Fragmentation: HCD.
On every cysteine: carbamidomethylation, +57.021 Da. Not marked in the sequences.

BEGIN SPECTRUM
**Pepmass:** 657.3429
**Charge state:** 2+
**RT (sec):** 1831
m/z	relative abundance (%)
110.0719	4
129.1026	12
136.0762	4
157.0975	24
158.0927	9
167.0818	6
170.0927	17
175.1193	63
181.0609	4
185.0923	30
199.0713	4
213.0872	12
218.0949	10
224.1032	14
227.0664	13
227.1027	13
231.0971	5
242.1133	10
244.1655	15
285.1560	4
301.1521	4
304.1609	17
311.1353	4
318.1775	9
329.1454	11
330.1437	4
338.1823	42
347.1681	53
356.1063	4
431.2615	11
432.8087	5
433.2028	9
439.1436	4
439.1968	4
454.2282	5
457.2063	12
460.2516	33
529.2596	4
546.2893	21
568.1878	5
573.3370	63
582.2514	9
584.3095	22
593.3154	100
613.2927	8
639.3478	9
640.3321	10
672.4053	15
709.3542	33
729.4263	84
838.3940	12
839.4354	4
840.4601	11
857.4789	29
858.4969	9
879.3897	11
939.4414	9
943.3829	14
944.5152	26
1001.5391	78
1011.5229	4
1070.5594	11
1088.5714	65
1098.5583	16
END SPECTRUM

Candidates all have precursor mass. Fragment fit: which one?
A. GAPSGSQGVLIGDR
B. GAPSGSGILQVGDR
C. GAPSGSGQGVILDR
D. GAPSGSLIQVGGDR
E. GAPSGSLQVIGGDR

Choice A, GAPSGSQGVLIGDR. Ion types: b and y; matched: 12 for A, 8 for B, 8 for C, 8 for D and 8 for E.

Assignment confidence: near certain, 99%
Marked peaks: int. GV-28 (129.10), int. GV (157.10), y1-17 (158.09), int. PS-18 (167.08), y1 (175.12), int. PS (185.09), int. PSG-18 (224.10), int. PSG (242.11), int. QGV (285.16), int. PSGS (329.15), y3-17 (330.14), y3 (347.17), b6-18 (439.20), b6 (457.21), y4 (460.25), y5 (573.34), y12-18^2+ (584.31), y12^2+ (593.32), y6 (672.41), y7 (729.43), y8-17 (840.46), y8 (857.48), y9 (944.52), y10 (1001.54), y11-18 (1070.56), y11 (1088.57)